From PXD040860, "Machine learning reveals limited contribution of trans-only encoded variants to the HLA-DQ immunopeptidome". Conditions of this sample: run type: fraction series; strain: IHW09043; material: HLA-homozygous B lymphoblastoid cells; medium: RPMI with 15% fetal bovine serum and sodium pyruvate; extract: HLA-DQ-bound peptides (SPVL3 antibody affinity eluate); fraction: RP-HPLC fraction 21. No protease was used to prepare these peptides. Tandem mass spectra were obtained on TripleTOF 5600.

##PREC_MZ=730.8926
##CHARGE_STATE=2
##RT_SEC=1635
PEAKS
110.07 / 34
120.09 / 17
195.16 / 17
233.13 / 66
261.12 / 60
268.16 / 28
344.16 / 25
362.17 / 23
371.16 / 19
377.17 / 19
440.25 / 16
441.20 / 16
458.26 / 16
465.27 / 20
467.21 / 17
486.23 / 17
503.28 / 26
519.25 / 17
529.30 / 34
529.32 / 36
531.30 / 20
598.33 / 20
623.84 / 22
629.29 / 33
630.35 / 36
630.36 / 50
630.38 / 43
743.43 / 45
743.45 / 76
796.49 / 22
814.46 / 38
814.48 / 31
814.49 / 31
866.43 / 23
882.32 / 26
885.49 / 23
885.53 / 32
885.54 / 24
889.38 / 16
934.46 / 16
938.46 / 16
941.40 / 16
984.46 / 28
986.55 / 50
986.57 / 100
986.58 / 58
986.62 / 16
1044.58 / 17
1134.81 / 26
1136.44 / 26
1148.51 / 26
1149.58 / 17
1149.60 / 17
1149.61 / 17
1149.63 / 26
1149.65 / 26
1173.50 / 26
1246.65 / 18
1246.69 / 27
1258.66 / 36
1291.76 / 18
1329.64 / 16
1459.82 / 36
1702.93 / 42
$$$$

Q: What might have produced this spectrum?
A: {"DVPYTAALTAVRPS": 0.99}

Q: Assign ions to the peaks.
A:
| m/z | ion |
|---|---|
| 529.32 | y5 |
| 630.36 | y6 |
| 743.45 | y7 |
| 814.48 | y8 |
| 885.53 | y9 |
| 986.57 | y10 |
| 1149.63 | y11 |
| 1246.69 | y12 |
| 623.84 | y12 2+ |
| 1258.66 | b12 |
| 440.25 | y4-H2O |
| 629.29 | b6-H2O |
| 362.17 | int(PYT) |

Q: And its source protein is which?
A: V-type proton ATPase subunit S1 (ATP6AP1, Q15904), residues 214 to 227.

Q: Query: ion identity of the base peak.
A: The peak at m/z 986.57 is the ion y10, which here means the last 10 residues (TAALTAVRPS), charge 1+.

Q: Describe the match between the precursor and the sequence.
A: Against the calculated m/z of 730.8908, the error is +2.4 ppm.